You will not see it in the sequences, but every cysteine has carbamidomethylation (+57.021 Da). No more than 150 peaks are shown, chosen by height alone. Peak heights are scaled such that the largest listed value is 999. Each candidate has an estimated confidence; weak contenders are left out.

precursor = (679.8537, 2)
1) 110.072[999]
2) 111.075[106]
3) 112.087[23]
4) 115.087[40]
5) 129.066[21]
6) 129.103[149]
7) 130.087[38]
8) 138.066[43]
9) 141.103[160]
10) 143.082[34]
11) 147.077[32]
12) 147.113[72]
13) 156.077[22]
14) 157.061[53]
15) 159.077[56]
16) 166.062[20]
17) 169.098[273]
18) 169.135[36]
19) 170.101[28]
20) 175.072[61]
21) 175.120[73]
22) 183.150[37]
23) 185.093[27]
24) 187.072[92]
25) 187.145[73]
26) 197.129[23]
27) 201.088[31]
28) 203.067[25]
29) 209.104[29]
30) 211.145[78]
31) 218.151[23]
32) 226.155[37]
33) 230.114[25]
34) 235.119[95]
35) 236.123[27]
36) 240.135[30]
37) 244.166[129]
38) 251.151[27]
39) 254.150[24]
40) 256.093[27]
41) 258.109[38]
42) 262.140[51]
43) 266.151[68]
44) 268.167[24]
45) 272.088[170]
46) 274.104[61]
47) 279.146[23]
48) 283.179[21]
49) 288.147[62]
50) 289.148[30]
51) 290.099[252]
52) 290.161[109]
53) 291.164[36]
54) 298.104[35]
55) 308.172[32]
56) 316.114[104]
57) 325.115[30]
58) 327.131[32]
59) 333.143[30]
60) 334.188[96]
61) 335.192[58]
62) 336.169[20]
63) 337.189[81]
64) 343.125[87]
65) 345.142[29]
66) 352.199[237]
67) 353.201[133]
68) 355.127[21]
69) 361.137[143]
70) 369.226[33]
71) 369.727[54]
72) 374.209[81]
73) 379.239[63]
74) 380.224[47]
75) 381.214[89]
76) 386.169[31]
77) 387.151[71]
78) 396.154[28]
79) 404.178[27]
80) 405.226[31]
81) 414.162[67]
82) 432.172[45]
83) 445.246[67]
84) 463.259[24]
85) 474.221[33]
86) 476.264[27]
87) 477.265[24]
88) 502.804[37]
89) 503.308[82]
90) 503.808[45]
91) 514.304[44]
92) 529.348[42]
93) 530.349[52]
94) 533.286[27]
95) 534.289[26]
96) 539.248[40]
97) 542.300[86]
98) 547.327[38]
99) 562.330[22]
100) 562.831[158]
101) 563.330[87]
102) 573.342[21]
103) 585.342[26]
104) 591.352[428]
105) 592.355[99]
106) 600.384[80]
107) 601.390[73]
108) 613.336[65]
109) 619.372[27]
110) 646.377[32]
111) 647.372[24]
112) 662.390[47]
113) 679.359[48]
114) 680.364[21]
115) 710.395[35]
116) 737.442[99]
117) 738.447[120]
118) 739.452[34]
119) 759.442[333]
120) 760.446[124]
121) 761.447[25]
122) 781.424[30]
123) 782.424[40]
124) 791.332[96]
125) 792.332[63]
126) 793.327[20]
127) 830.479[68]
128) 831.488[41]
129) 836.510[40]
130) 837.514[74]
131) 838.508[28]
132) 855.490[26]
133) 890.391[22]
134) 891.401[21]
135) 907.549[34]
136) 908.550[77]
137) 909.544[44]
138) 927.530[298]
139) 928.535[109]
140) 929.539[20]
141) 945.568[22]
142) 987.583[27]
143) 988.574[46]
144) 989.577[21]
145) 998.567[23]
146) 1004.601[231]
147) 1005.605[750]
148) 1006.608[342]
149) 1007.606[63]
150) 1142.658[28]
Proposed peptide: SSDAAPAPAPLYAK - 99%
Mods: none
Precursor mass error: +3.7 ppm
Protein match: Altered inheritance of mitochondria protein 41 (AIM41, Q7S8T7)
Protein's organism: Neurospora crassa
Residues whose order the peaks leave open: P10-L11
Ion assignments:
147.113 y1
218.151 y2
381.214 y3
591.352 y5
662.390 y6
759.442 y7
380.224 y7++
830.479 y8
927.530 y9
998.567 y10
175.072 b2
290.099 b3
361.137 b4
432.172 b5
129.103 y1-H2O
130.087 y1-NH3
157.061 b2-H2O
272.088 b3-H2O
343.125 b4-H2O
414.162 b5-H2O
147.077 a2
333.143 a4
404.178 a5
240.135 int. AAP
256.093 int. SDA-H2O
258.109 int. DAA
266.151 int. PAP
274.104 int. SDA
337.189 int. APAP
345.142 int. SDAA
374.209 int. PLY
445.246 int. APLY
542.300 int. PAPLY
547.327 int. PAPAPL
613.336 int. PAPLYA
592.355 y5 13C
760.446 y7 13C
761.447 y7 13C2
831.488 y8 13C
928.535 y9 13C
929.539 y9 13C2

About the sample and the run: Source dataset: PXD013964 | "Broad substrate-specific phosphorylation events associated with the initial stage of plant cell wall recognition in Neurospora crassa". Organism: Neurospora crassa. Sample details: strain: FGSC 2489; genotype: wild type; medium: Vogel's salts, pre-grown on 2% sucrose; treatment: cellobiose; dose: 0.5%; time: 2 minute. Enzyme: trypsin. Recorded on Q Exactive.